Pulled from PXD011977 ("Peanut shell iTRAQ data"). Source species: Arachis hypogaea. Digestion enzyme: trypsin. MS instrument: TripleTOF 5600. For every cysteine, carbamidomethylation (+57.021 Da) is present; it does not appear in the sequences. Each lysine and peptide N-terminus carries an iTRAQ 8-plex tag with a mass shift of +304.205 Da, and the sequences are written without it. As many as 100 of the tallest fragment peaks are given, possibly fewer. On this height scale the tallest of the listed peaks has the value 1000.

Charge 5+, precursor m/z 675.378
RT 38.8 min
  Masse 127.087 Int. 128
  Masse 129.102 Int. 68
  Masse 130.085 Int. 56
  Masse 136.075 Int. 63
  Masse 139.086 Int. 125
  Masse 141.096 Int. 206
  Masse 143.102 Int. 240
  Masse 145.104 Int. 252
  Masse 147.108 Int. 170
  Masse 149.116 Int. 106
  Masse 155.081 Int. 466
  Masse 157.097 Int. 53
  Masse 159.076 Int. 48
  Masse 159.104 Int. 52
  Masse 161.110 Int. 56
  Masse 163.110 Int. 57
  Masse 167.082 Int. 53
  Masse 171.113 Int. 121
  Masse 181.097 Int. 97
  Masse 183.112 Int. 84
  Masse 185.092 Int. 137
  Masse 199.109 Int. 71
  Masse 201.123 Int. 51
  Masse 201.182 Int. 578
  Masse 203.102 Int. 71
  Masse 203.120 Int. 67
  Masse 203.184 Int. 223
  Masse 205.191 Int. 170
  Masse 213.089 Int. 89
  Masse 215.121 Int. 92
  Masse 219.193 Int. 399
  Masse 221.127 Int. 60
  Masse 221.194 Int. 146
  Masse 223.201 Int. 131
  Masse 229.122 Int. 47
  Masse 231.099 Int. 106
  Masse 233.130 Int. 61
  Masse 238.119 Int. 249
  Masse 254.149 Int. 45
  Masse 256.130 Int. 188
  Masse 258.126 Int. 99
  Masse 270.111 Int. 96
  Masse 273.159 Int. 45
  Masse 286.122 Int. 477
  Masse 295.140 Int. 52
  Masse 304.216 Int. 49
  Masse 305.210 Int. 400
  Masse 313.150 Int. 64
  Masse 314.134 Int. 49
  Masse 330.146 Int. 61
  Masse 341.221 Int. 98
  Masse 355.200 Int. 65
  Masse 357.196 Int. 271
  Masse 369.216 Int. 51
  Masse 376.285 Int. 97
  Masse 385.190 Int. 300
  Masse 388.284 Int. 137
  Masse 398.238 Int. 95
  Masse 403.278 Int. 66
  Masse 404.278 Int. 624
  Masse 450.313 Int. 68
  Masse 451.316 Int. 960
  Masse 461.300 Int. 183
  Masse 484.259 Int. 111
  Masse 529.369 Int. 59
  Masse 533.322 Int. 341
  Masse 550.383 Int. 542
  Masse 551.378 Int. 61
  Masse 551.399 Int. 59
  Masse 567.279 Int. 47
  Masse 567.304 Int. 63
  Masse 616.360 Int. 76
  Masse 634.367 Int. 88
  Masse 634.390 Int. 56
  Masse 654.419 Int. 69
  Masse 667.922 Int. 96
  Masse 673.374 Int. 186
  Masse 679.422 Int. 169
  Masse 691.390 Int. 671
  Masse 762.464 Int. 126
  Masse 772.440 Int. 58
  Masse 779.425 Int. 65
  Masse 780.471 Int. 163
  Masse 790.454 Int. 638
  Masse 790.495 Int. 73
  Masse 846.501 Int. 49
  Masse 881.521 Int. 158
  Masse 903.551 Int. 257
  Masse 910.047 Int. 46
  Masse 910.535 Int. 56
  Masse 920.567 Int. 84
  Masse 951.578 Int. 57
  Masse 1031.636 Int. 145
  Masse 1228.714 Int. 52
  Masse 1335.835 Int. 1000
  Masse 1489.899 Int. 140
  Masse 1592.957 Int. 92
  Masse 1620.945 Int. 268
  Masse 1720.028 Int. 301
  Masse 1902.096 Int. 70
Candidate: VETGVLKPGMVVTFGPTGLTTEVK
Estimated confidence: high, 99%
Theoretical neutral mass: 3371.9506 Da; Backbone bonds with an ion: 16 of 23; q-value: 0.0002; Observed mass: 3371.854 Da; Stretches of unproven order: P8-G9, T13-L19
What each peak is:
1335.835  b7
451.316  y1
691.390  b4
790.454  b5
404.278  b1
550.383  y2
286.122  int. PGM
155.081  int. PG
305.210  intact tag
533.322  b2
1720.028  b11
385.190  int. PGMV
1620.945  b10
903.551  b6
238.119  int. GPT-H2O
256.130  int. GPT
673.374  b4-H2O
679.422  y3
780.471  y4
881.521  y5
1489.899  b9
185.092  int. TT-H2O
127.087  int. PG-CO
762.464  y4-H2O
171.113  int. GL
484.259  int. PGMVV
231.099  int. ET
181.097  int. PT-H2O
376.285  a1
1592.957  a10
213.089  int. ET-H2O
634.367  b3
183.112  int. VT-H2O
616.360  b3-H2O
199.109  int. PT
203.102  int. TT
1902.096  b13-H2O
129.102  int. GV-CO
313.150  int. GPTG
551.378  y2+i
772.440  b5-H2O
951.578  b13-H2O^2
910.535  b12^2+i
157.097  int. GV
369.216  int. PTGL
201.123  int. VT
159.076  int. TG
910.047  b12^2